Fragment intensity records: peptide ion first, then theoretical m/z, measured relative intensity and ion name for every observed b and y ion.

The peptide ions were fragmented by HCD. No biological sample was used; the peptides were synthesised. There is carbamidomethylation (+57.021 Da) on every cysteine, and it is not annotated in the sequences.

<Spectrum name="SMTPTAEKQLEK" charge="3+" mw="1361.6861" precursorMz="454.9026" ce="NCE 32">
<mz_array>147.11 219.08 276.16 320.13 387.72 389.24 423.24 473.76 517.30 522.29 572.81 638.33 645.39 774.44 845.47 946.52 1043.57</mz_array>
<intensity_array>260 350 110 70 10 100 80 250 130 999 529 30 180 180 350 390 90</intensity_array>
<ion>"y1" "b2" "y2" "b3" "y6^2" "y3" "y7^2" "y8^2" "y4" "y9^2" "y10^2" "y11^2" "y5" "y6" "y7" "y8" "y9"</ion>
</Spectrum>

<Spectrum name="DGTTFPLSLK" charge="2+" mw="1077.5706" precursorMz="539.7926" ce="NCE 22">
<mz_array>147.11 173.06 260.20 274.10 347.23 352.72 375.15 403.24 453.77 460.31 482.28 522.22 557.37 704.43 732.36 805.48 906.53 932.47</mz_array>
<intensity_array>70 90 50 430 110 30 100 60 230 30 20 60 999 779 20 879 70 10</intensity_array>
<ion>"y1" "b2" "y2" "b3" "y3" "y6^2" "b4" "y7^2" "y8^2" "y4" "y9^2" "b5" "y5" "y6" "b7" "y7" "y8" "b9"</ion>
</Spectrum>

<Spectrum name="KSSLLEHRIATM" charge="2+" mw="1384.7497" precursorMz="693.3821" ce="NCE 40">
<mz_array>150.06 216.13 251.11 303.17 476.27 591.33 629.33 728.39 857.43 970.51 1083.60 1170.63 1257.66</mz_array>
<intensity_array>132 132 113 57 113 302 57 999 547 566 189 302 415</intensity_array>
<ion>"y1" "b2" "y2" "b3" "b8^2" "y5" "y11^2" "y6" "y7" "y8" "y9" "y10" "y11"</ion>
</Spectrum>

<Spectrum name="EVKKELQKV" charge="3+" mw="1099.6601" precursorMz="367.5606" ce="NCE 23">
<mz_array>118.09 243.16 244.17 246.18 357.21 364.22 372.73 374.24 436.78 485.31 486.32 487.32 492.30 616.37 744.46 855.49</mz_array>
<intensity_array>100 10 20 50 70 20 60 40 210 100 120 80 999 20 10 20</intensity_array>
<ion>"y1" "b4^2" "y4^2" "y2" "b3" "b6^2" "y6^2" "y3" "y7^2" "b4" "y8^2" "y4" "b8^2" "y5" "y6" "b7"</ion>
</Spectrum>

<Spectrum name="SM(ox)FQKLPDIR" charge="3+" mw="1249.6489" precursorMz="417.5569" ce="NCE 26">
<mz_array>175.12 235.07 250.65 288.20 307.19 319.65 371.23 376.19 382.14 403.23 435.26 500.28 508.80 510.20 582.32 613.37 638.30 741.46 751.38</mz_array>
<intensity_array>50 230 330 969 20 40 40 20 70 120 20 999 220 160 40 120 100 130 40</intensity_array>
<ion>"y1" "b2" "y4^2" "y2" "y5^2" "b5^2" "y6^2" "b6^2" "b3" "y3" "y7^2" "y4" "y8^2" "b4" "y9^2" "y5" "b5" "y6" "b6"</ion>
</Spectrum>

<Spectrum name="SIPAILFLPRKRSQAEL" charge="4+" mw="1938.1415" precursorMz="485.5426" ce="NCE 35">
<mz_array>132.10 201.12 493.98 542.81 580.35 599.36 672.89 729.43 740.46 742.45 785.98 804.49 821.49</mz_array>
<intensity_array>250 200 50 70 220 110 460 839 20 70 999 50 939</intensity_array>
<ion>"y1" "b2" "b13^3" "y9^2" "y15^3" "y10^2" "y11^2" "y12^2" "b13^2" "b7" "y13^2" "b14^2" "y14^2"</ion>
</Spectrum>

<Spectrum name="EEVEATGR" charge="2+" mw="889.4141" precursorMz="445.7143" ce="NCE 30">
<mz_array>175.12 232.14 259.09 316.67 333.19 358.16 404.23 533.27 632.34 761.38</mz_array>
<intensity_array>100 160 240 40 270 20 789 999 639 40</intensity_array>
<ion>"y1" "y2" "b2" "y6^2" "y3" "b3" "y4" "y5" "y6" "y7"</ion>
</Spectrum>